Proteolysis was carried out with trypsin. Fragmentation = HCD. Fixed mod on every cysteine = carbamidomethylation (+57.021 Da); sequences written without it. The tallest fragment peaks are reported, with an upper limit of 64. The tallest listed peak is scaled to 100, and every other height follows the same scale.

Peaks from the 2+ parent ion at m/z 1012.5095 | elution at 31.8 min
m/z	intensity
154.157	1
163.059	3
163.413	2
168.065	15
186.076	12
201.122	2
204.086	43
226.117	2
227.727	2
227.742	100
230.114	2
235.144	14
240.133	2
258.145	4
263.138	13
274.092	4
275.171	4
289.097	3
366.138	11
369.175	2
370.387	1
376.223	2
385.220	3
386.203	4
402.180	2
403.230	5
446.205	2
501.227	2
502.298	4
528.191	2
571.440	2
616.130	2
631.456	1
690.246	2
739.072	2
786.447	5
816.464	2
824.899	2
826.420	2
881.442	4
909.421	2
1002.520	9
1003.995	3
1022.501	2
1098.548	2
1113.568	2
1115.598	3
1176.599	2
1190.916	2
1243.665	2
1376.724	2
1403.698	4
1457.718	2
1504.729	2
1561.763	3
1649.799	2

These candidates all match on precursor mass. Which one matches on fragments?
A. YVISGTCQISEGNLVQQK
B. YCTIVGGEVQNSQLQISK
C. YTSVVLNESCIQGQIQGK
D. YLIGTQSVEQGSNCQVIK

Best fit: A
b and y ions matched to peaks: 16 for A, 0 for B, 0 for C and 1 for D.

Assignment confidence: 99%
Matched peaks: 235.14 -> a2, 263.14 -> b2, 1002.52 -> y9, 403.23 -> y3, 786.45 -> y7, 386.20 -> y3-NH3, 881.44 -> y16++, 502.30 -> y4, 258.15 -> y2-NH3, 1403.70 -> y12, 275.17 -> y2, 1004.00 -> prec-NH3++, 385.22 -> y3-H2O, 1115.60 -> y10, 1561.76 -> y14, 1243.67 -> y11, 1022.50 -> b9, 824.90 -> y15++, 376.22 -> b3, 909.42 -> b8, 1504.73 -> y13, 402.18 -> int CQI